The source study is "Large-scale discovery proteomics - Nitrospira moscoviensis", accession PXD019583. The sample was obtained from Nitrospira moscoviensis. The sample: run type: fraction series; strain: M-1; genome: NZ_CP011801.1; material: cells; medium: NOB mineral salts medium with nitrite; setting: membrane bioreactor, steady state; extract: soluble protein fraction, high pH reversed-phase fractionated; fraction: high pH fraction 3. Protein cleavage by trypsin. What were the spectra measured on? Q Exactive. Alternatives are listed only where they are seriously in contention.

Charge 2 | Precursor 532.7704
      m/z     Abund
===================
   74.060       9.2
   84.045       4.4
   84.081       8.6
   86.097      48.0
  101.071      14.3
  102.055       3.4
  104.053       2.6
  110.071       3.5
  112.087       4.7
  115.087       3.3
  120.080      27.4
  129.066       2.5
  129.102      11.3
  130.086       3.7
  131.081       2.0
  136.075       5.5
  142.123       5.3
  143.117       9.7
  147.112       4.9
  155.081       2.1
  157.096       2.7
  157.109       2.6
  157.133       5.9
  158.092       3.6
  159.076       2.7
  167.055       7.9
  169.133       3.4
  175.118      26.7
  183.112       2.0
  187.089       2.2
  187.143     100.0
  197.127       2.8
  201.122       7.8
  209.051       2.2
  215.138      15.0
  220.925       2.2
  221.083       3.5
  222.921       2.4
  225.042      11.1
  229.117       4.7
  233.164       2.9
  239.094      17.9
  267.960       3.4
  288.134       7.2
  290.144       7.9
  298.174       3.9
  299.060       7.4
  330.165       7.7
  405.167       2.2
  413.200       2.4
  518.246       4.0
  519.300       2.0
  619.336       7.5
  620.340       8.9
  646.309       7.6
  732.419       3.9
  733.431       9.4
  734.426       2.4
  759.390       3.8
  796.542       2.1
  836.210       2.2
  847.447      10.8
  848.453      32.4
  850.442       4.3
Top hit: GTFLQIDDR
Confidence in the match: 99%
Monoisotopic mass: 1063.5298 Da | Backbone bonds with an ion: 7 of 8 | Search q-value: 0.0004 | Source protein: Protein argonaute (NITMOv2_3729, A0A0K2GGQ5) | Protein positions: 381-389 | Observed mass: 1063.526 Da
Annotation:
m/z 74.06: imm. T
m/z 84.05: imm. Q-NH3
m/z 86.10: imm. L/I
m/z 101.07: imm. Q
m/z 112.09: imm. R-NH3
m/z 120.08: imm. F
m/z 131.08: a2+
m/z 157.11: y1-H2O+
m/z 158.09: y1-NH3+
m/z 159.08: b2+
m/z 175.12: y1+
m/z 288.13: b3-H2O+
m/z 290.14: y2+
m/z 405.17: y3+
m/z 518.25: y4+
m/z 646.31: y5+
m/z 759.39: y6+